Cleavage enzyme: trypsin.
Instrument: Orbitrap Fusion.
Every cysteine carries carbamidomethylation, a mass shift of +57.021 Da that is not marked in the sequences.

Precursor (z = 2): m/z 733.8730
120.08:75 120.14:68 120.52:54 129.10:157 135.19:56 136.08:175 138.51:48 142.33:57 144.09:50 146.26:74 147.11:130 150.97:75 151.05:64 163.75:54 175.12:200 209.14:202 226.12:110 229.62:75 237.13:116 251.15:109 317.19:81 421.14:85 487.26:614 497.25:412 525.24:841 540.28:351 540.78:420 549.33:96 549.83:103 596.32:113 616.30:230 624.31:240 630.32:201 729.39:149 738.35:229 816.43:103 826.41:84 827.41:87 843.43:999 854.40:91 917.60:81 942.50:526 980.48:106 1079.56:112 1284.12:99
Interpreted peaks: 843.43 y7 | 525.24 b4 | 487.26 y4 | 942.50 y8 | 540.78 y9++ isotope | 497.25 a4 | 540.28 y9++ | 624.31 b5 | 616.30 y5 | 738.35 b6 | 209.14 int HV-CO | 175.12 y1 | 136.08 imm Y | 729.39 y6 | 237.13 int HV | 596.32 a5 | 1079.56 y9 | 251.15 int IH | 980.48 b8 | 827.41 y7-NH3 isotope | 826.41 y7-NH3
Best hit: (pyro)-QYIHVNIEPTNR (99%)
PTMs: cyclisation to pyroglutamate on the N-terminus
Chemical formula: C65H99N19O20
Calculated mass: 1465.7314 Da
Error: +0.0 ppm
Share of listed intensity explained: 75%
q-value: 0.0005